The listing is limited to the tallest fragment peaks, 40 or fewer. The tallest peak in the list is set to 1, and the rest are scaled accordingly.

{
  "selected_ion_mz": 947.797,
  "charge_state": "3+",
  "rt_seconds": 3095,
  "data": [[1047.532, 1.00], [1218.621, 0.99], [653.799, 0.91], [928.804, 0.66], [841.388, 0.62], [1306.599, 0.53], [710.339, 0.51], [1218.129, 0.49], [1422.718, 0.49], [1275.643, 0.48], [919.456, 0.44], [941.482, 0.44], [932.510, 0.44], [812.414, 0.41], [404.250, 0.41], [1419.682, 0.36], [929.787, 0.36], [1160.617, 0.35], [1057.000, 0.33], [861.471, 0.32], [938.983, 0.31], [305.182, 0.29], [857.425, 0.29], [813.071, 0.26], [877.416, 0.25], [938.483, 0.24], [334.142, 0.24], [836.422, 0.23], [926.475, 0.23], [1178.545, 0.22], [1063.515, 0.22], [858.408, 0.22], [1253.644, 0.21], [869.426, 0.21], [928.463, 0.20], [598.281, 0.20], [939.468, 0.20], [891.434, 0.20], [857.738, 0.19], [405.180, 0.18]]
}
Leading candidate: YAIDRESDLDQIFDIDADTGAIVTGK
Conf.: 90%
Molecular formula: C123H193N31O46 | Bond coverage: 11 of 25 | Stretches of unproven order: Y1-L9, D18-I22, T24-K26
Peak identities:
* 305.182 = y3
* 404.250 = y4
* 653.799 = b11^2+
* 710.339 = b12^2+
* 841.388 = b14^2+
* 861.471 = y9
* 932.510 = y10
* 1047.532 = y11
* 1063.515 = b9
* 1160.617 = y12
* 1178.545 = b10
* 1275.643 = y13
* 1306.599 = b11
* 1419.682 = b12
* 1422.718 = y14

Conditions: The sample: run type: standard. The method of fragmentation was HCD. The peptides are synthetic standards.